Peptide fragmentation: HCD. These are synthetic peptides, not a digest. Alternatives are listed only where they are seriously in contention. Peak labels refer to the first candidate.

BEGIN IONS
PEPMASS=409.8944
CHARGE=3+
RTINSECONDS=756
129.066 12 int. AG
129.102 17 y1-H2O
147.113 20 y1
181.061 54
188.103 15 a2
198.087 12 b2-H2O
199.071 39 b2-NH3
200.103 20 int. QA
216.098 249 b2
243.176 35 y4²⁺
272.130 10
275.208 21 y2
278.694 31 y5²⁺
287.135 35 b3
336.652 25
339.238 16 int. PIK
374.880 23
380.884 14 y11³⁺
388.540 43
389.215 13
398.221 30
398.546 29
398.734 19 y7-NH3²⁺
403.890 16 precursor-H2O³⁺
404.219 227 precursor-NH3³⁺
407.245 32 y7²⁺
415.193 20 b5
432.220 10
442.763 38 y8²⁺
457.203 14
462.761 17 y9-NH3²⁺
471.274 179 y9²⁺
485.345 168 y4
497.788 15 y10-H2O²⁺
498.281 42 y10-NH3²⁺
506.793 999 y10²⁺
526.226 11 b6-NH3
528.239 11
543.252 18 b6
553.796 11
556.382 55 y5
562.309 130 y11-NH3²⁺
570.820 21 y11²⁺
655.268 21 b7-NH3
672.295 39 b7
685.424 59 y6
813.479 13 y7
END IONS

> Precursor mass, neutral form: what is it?
M = (m/z − 1.00728) × 3 = 1226.661 Da.

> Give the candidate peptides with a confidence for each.
SQAGAQEAPIKK, probability 99%